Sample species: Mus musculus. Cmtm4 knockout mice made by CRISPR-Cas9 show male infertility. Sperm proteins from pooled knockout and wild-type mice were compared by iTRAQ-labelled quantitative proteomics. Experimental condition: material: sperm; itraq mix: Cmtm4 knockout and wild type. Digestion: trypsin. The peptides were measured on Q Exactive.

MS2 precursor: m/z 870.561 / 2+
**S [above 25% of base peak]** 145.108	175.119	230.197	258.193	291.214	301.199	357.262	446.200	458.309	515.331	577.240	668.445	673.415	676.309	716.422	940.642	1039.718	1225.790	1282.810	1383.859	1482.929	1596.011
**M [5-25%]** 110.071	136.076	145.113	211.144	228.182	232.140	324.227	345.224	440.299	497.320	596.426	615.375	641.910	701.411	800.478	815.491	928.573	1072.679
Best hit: (+144.10)-LVTGWVK(+144.10)PIIIGR
Match confidence: 99%
Next best: none found
Theoretical neutral mass: 1739.1065 Da
Intensity explained: 74%
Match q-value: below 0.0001
Source protein: Isocitrate dehydrogenase [NADP] cytoplasmic (Idh1, O88844)
Order taken from the database: P8-I9
Identified fragments: 145.108 -> cleaved tag, 175.119 -> y1, 211.144 -> internal-PI, 230.197 -> a1, 232.140 -> y2, 258.193 -> b1, 324.227 -> internal-PII, 345.224 -> y3, 357.262 -> b2, 440.299 -> b3-H2O, 458.309 -> b3, 497.320 -> b4-H2O, 515.331 -> b4, 596.426 -> internal-K(+144.10)PII, 615.375 -> internal-GWVK(+144.10), 641.910 -> b9++, 668.445 -> y6, 673.415 -> a5, 701.411 -> b5, 800.478 -> b6, 940.642 -> y7, 1039.718 -> y8, 1072.679 -> b7, 1225.790 -> y9, 1282.810 -> b9, 1383.859 -> y11, 1482.929 -> y12